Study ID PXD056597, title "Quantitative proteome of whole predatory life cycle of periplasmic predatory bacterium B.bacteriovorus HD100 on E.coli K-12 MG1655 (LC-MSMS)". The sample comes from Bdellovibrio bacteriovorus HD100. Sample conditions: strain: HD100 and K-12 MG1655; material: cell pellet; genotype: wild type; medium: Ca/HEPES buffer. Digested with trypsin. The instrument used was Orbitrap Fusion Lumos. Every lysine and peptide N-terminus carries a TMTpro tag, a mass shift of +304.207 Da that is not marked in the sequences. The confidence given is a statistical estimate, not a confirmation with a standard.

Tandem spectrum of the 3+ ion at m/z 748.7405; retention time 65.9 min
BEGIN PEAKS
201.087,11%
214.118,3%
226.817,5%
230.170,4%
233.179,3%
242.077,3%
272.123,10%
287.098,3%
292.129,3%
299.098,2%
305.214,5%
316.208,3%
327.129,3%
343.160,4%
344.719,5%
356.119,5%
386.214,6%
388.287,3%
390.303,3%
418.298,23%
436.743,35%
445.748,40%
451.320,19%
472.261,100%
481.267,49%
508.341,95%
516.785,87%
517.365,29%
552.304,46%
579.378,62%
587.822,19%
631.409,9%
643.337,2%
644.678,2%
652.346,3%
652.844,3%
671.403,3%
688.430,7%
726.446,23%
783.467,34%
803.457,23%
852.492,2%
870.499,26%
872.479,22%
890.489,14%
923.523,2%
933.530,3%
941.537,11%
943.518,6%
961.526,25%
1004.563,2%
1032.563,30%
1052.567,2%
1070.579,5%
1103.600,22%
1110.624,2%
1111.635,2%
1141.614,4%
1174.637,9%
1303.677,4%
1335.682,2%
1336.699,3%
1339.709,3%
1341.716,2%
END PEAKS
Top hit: IVGGGDSAAAAEASGFAGK
Confidence in the match: near certain
Modifications: only the fixed ones
Calculated mass: 2243.2043 Da
Matched intensity: 56%
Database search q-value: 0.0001
Protein match: Phosphoglycerate kinase (pgk, P62410)
Residues: 352-370
Organism: Bdellovibrio bacteriovorus
Residues whose order the peaks leave open: none
Explained peaks:
BEGIN PEAKS
201.087,11% <internal AE>
214.118,3% <internal VGG>
226.817,5% <unknown>
230.170,4% <unknown>
233.179,3% <unknown>
242.077,3% <unknown>
272.123,10% <internal AAE>
287.098,3% <internal GGGD>
292.129,3% <internal SGF>
299.098,2% <unknown>
305.214,5% <intact tag>
316.208,3% <unknown>
327.129,3% <unknown>
343.160,4% <internal AAAE>
344.719,5% <unknown>
356.119,5% <unknown>
386.214,6% <unknown>
388.287,3% <unknown>
390.303,3% <a(1)>
418.298,23% <b(1)>
436.743,35% <unknown>
445.748,40% <unknown>
451.320,19% <y(1)>
472.261,100% <unknown>
481.267,49% <unknown>
508.341,95% <y(2)>
516.785,87% <unknown>
517.365,29% <b(2)>
552.304,46% <unknown>
579.378,62% <y(3)>
587.822,19% <unknown>
631.409,9% <b(4)>
643.337,2% <unknown>
644.678,2% <unknown>
652.346,3% <unknown>
652.844,3% <unknown>
671.403,3% <unknown>
688.430,7% <b(5)>
726.446,23% <y(4)>
783.467,34% <y(5)>
803.457,23% <b(6)>
852.492,2% <y(6)-H2O>
870.499,26% <y(6)>
872.479,22% <b(7)-H2O>
890.489,14% <b(7)>
923.523,2% <y(7)-H2O>
933.530,3% <a(8)>
941.537,11% <y(7)>
943.518,6% <b(8)-H2O>
961.526,25% <b(8)>
1004.563,2% <a(9)>
1032.563,30% <b(9)>
1052.567,2% <y(8)-H2O>
1070.579,5% <y(8)>
1103.600,22% <b(10)>
1110.624,2% <unknown>
1111.635,2% <unknown>
1141.614,4% <y(9)>
1174.637,9% <b(11)>
1303.677,4% <b(12)>
1335.682,2% <unknown>
1336.699,3% <unknown>
1339.709,3% <unknown>
1341.716,2% <unknown>
END PEAKS